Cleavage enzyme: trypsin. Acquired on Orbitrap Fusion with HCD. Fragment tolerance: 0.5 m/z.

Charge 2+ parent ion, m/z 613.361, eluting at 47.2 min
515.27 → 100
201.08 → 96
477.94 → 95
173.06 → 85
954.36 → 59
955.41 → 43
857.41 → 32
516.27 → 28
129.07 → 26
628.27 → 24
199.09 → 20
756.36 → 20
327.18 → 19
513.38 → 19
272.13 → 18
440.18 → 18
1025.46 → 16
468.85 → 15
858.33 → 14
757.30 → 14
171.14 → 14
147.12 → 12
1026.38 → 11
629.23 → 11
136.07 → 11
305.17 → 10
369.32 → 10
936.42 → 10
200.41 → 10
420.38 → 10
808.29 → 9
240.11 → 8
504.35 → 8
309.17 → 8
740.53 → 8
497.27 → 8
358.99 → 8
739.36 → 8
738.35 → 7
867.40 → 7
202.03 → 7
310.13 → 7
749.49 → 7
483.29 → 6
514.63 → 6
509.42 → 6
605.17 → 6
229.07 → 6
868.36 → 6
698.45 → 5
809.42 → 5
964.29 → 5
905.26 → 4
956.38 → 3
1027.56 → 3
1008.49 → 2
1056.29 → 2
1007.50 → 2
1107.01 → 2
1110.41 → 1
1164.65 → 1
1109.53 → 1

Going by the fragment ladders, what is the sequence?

In neutral form, the 2+ precursor at m/z 613.361 has a mass of 1224.707 Da.

The y ladder begins at 19.018 (water plus a proton) and is read from the C-terminus:
y1 147.12: +128.10 = K/Q
y3 305.17: +158.05 = a gap that could be A + S, or G + T
y5 515.27: +210.10 = a gap that could be L/I + P
y6 628.27: +113.00 = L/I
y7 756.36: +128.09 = K/Q
y8 857.41: +101.05 = T
y9 954.36: +96.95 = P
y10 1025.46: +71.10 = A
From the final y ion to the whole peptide (MH+): 200.25 = a gap that could be A + E, or C + P, or L/I + S, or T + V

From the N-terminus, the b series, with one proton (1.007) as its origin:
b2 201.08: +200.07 = a gap that could be A + E, or C + P, or L/I + S, or T + V
b3 272.13: +71.05 = A
b? 808.29: +536.16 = unidentified residues

Given the precursor mass, the b ion at 808.29 and the y ion at 515.27 break bonds that are 96.84 apart: P
Given the precursor mass, the b ion at 808.29 and the y ion at 305.17 break bonds that are 113.26 apart: L/I

These steps get as far as [200.07]APT(K/Q)LPL[158.05](K/Q), leaving the gaps open. L = Leu or Ile.

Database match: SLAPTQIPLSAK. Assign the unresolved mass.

200.07 Da is SL, whose residues add up to 200.116.
158.05 Da is SA, whose residues add up to 158.069.
Whole peptide: calculated 1224.708 Da, measured 1224.707.

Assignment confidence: confident, 99%
Fragment assignments: 129.07 y1-H2O | 147.12 y1 | 173.06 a2 | 201.08 b2 | 272.13 b3 | 305.17 y3 | 420.38 y8-H2O++ | 468.85 y9-H2O++ | 477.94 y9++ | 497.27 y5-H2O | 504.35 y10-H2O++ | 513.38 y10++ | 515.27 y5 | 516.27 y5 13C | 628.27 y6 | 629.23 y6 13C | 738.35 y7-H2O | 739.36 y7-NH3 | 756.36 y7 | 808.29 b8 | 809.42 b8 13C | 857.41 y8 | 858.33 y8 13C | 936.42 y9-H2O | 954.36 y9 | 955.41 y9 13C | 1007.50 y10-H2O | 1025.46 y10 | 1026.38 y10 13C